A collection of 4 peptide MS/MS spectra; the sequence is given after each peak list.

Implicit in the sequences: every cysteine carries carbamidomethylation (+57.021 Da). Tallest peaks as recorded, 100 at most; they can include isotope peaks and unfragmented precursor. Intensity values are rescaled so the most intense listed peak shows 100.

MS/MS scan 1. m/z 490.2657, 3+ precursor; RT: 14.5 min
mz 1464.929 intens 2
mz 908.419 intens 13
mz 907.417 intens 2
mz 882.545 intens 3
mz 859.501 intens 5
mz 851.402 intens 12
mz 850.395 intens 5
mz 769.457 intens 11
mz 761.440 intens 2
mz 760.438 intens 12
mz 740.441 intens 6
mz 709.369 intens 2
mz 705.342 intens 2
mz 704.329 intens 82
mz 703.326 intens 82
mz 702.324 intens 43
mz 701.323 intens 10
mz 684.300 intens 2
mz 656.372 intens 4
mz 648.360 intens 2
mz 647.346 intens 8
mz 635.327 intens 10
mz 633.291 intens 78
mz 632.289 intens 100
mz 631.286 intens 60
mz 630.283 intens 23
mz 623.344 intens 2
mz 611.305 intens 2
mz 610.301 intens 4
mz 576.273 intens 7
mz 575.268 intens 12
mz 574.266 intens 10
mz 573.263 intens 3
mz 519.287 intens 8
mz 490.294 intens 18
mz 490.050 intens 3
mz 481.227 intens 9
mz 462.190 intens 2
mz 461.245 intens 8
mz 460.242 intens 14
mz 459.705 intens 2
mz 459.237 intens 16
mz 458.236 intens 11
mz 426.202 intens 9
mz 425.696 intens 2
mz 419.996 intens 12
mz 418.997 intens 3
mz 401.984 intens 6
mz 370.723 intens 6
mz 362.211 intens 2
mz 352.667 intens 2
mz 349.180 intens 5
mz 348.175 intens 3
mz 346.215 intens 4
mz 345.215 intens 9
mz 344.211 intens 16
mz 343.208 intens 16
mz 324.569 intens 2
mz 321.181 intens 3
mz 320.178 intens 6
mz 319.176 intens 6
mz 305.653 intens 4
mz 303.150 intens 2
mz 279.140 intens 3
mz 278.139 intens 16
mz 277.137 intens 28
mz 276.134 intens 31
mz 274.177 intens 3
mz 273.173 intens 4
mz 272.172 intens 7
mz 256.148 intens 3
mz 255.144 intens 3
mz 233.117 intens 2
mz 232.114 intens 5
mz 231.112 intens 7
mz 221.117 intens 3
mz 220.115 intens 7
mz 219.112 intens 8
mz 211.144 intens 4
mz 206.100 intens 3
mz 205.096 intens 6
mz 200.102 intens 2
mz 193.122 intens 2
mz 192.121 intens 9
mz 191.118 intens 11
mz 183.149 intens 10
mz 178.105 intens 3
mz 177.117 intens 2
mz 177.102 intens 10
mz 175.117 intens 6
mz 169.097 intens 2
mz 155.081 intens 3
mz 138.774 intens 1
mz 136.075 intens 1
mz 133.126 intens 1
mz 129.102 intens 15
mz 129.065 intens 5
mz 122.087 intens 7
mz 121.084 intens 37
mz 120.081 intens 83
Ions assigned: {"175.117": "y1 +R", "349.180": "y3 +SS", "519.287": "y5 +GL", "647.346": "y6 +Q", "760.438": "y7 +L", "859.501": "y8 +V", "635.327": "y12^2+", "610.301": "b6", "305.653": "b6^2+", "709.369": "b7 +V", "611.305": "b6 isotope", "761.440": "y7 isotope"}
Matches:
#1 AKDGTHVLQGLSSR, probability 90%
Modifications: none
Elemental formula: C61H105N21O21
Monoisotopic mass: 1467.7794 Da
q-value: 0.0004
Protein match: Ubiquitin thioesterase OTU1 (YOD1, Q5VVQ6)
Measured neutral mass: 1467.775 Da

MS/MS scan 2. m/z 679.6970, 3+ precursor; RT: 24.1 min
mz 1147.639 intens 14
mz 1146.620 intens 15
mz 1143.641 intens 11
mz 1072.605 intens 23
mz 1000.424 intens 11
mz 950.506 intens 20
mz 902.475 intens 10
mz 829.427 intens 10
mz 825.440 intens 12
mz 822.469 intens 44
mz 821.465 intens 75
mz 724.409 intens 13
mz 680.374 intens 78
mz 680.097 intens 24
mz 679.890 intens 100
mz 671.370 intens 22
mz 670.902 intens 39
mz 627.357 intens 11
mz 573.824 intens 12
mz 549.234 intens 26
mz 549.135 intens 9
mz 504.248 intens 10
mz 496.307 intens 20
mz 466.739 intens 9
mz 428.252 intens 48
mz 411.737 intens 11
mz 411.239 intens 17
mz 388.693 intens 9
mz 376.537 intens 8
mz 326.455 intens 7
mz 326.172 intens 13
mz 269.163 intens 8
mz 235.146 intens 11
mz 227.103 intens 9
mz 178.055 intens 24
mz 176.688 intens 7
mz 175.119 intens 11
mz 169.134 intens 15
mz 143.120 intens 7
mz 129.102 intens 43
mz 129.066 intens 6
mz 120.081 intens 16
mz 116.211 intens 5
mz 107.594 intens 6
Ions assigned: {"175.119": "y1 +R", "496.307": "y4 +AIH", "724.409": "y6 +EV", "821.465": "y7 +P", "411.239": "y7^2+", "950.506": "y8 +E", "1146.620": "y10 +PV", "573.824": "y10^2+", "504.248": "b4", "326.172": "int(PVE)", "120.081": "Imm-F", "411.737": "y7^2+ isotope", "822.469": "y7 isotope"}
Matches:
#1 [+42.0106]-AFKDTGKTPVEPEVAIHR, probability 90%
Modifications: acetylation on the N-terminus
Elemental formula: C91H145N25O28
Monoisotopic mass: 2036.0691 Da
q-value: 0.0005
Protein match: Small ribosomal subunit protein uS10 (RPS20, P60866)
Measured neutral mass: 2036.069 Da

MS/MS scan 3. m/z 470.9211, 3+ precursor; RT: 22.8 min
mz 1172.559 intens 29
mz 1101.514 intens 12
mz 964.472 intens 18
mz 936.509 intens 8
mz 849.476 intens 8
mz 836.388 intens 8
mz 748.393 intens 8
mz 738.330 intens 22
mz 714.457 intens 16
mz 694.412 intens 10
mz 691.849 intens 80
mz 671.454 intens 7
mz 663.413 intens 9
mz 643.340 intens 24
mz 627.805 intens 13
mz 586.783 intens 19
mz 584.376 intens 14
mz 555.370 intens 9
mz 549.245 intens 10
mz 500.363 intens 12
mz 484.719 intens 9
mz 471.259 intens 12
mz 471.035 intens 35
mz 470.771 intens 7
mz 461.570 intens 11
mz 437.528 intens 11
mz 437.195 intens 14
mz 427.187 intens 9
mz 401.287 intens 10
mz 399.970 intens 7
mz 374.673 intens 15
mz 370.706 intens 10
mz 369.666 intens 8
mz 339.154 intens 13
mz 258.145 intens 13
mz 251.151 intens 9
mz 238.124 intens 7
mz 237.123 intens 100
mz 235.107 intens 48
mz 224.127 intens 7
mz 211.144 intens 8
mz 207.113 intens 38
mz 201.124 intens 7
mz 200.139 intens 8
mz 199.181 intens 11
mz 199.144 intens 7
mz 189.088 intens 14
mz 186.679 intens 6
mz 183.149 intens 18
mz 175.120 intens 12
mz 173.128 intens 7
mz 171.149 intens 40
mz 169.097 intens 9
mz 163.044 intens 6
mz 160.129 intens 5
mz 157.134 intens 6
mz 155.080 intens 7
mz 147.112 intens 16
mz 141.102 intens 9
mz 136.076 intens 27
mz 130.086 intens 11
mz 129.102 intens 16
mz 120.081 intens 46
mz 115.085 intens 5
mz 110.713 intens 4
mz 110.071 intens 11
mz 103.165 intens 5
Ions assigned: {"401.287": "y3 +IRI", "500.363": "y4 +V", "663.413": "y5 +Y", "849.476": "y7 +DA", "936.509": "y8 +S", "251.151": "b2 +HL", "339.154": "b6^2+", "374.673": "b7^2+ +A", "110.071": "Imm-H", "136.076": "Imm-Y"}
Matches:
#1 HLSHSDAYVIRI, probability 90%
Modifications: none
Elemental formula: C63H99N19O18
Monoisotopic mass: 1409.7415 Da
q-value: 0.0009
Protein match: AP-4 complex subunit mu-1 (AP4M1, O00189)
Measured neutral mass: 1409.741 Da

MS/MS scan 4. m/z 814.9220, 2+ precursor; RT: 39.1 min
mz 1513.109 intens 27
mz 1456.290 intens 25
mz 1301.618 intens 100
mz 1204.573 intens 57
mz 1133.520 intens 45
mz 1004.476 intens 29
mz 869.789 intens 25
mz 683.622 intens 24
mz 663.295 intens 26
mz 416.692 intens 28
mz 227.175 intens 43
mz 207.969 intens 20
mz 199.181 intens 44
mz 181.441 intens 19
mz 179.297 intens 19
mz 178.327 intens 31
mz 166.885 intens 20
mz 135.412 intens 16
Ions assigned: {"663.295": "y5", "1004.476": "y8 +EVL", "1133.520": "y9 +E", "1204.573": "y10 +A", "1301.618": "y11 +P", "227.175": "b2 +LL", "199.181": "a2"}
Matches:
#1 LLTPAEEVLTEEER, probability 90%
Modifications: none
Elemental formula: C70H117N17O27
Monoisotopic mass: 1627.8305 Da
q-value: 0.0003
Protein match: Transport and Golgi organization protein 6 homolog (TANGO6, Q9C0B7)
Measured neutral mass: 1627.829 Da

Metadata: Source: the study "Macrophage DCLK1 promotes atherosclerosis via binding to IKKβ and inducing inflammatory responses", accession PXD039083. Sample origin: Homo sapiens. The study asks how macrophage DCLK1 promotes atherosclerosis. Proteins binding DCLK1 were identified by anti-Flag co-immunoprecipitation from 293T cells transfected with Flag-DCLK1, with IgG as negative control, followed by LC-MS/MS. Sample conditions: strain: HEK293T; material: cell lysate immunoprecipitate; genotype: Flag-DCLK1 overexpression; extract: co-immunoprecipitation. The enzyme used for digestion was trypsin. Instrument and fragmentation method: Q Exactive Plus, HCD.